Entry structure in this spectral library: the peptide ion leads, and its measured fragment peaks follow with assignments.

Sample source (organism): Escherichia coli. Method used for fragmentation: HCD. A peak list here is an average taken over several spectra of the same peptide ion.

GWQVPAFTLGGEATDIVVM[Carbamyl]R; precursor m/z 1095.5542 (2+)
[
  101.071 / 597 <Imm-Q>
  120.080 / 44 <Imm-F>
  169.097 / 132 <internal PA>
  175.119 / 115 <y1>
  200.139 / 77
  216.113 / 192 <a2>
  244.108 / 767 <b2>
  261.134 / 51
  316.165 / 114 <internal PAF>
  372.165 / 1000 <b3>
  399.203 / 70
  417.214 / 67 <internal PAFT>
  448.233 / 94 <y3>
  471.233 / 113 <b4>
  547.300 / 88 <y4>
  660.385 / 251 <y5>
  860.439 / 165 <y16 2+>
  947.495 / 153 <y8>
  1133.562 / 185 <y10>
  1190.579 / 519 <y11>
  1303.658 / 251 <y12>
  1404.704 / 312 <y13>
  1551.766 / 100 <y14>
  1719.873 / 741 <y16>
]
Confidence: firm